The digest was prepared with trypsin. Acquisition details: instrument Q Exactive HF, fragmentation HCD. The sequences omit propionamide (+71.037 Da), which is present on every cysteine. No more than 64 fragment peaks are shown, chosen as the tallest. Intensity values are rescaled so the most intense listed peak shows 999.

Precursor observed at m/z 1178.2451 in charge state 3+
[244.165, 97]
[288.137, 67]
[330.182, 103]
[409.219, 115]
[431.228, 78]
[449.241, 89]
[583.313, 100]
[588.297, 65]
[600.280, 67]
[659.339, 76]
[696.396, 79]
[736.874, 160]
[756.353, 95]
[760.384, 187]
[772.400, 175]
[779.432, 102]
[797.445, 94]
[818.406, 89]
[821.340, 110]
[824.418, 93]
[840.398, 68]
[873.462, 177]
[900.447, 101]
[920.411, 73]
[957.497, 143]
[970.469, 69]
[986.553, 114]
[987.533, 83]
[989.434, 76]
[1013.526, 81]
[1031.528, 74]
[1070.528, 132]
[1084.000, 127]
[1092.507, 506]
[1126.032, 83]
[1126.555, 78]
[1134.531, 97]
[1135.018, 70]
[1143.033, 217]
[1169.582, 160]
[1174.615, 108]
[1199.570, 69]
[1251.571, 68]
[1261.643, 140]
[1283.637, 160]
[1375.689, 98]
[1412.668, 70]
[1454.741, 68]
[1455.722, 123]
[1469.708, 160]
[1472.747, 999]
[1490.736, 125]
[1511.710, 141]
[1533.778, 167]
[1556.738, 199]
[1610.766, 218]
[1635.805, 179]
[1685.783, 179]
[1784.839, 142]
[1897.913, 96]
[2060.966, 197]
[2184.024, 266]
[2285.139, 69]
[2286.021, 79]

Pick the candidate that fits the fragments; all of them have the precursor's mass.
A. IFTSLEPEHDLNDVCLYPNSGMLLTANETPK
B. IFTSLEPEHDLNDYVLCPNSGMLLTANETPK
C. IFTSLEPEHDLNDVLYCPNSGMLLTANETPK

Chosen: A (IFTSLEPEHDLNDVCLYPNSGMLLTANETPK). Looking at matched b and y ions, we get 21 for A, 16 for B and 17 for C.

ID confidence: confident
Annotated peaks: 244.165 -> y2, 288.137 -> CL internal, 431.228 -> b4-H2O, 449.241 -> b4, 588.297 -> y5, 600.280 -> PNSGML internal, 659.339 -> y6, 736.874 -> y14²⁺, 756.353 -> b13²⁺, 760.384 -> y7, 818.406 -> y15²⁺, 873.462 -> y8, 986.553 -> y9, 1126.032 -> y20²⁺, 1174.615 -> y11, 1199.570 -> b21-H2O²⁺, 1261.643 -> y12, 1375.689 -> y13, 1412.668 -> y25-H2O²⁺, 1454.741 -> y14-H2O, 1455.722 -> y14-NH3, 1472.747 -> y14, 1511.710 -> b13, 1610.766 -> b14, 1635.805 -> y15, 1784.839 -> b15, 1897.913 -> b16, 2060.966 -> b17